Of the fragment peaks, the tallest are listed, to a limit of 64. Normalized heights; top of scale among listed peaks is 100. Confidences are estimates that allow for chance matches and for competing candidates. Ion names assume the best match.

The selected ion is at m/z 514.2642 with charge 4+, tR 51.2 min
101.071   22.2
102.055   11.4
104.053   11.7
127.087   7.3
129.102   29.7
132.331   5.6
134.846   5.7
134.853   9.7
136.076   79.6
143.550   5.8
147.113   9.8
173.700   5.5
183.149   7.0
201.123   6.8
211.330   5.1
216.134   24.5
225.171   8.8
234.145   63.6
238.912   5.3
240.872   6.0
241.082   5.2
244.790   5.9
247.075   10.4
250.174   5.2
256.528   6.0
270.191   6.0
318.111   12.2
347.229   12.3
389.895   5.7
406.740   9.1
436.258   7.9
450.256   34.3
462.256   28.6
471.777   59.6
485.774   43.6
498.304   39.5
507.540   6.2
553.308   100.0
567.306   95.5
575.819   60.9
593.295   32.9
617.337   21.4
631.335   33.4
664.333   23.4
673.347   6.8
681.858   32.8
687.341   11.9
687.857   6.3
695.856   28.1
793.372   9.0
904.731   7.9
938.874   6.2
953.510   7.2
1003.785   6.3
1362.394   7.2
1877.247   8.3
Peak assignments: imm(Q) at 101.071, imm(E) at 102.055, imm(M) at 104.053, b2-NH3++ at 127.087, y1-H2O at 129.102, imm(Y) at 136.076, y1 at 147.113, internal-IS at 201.123, y2-H2O at 216.134, y2 at 234.145, internal-MD at 247.075, b2 at 270.191, internal-AMD at 318.111, y3 at 347.229, b7++ at 406.740, b8++ at 450.256, y4 at 462.256, b9++ at 485.774, b4 at 498.304, b10++ at 567.306, y5 at 593.295, b11++ at 631.335, y6 at 664.333, b12-NH3++ at 687.341, b12++ at 695.856, y7 at 793.372, b9-NH3 at 953.510
Rank 1: RIIDSARSAYQEAMDISK - 99%
Mods: none
Molecular formula: C86H144N26O30S
Error: +0.7 ppm
Matched intensity: 62%
Backbone bonds with an ion: 13 of 17
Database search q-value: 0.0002
Neutral mass: 2053.028 Da
Residues whose order the peaks leave open: R1-I2, I3-D4, S5-R7

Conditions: Organism: Mus musculus. Experimental condition: treatment: germ-free. Digestion enzyme: trypsin. MS/MS fragmentation: HCD.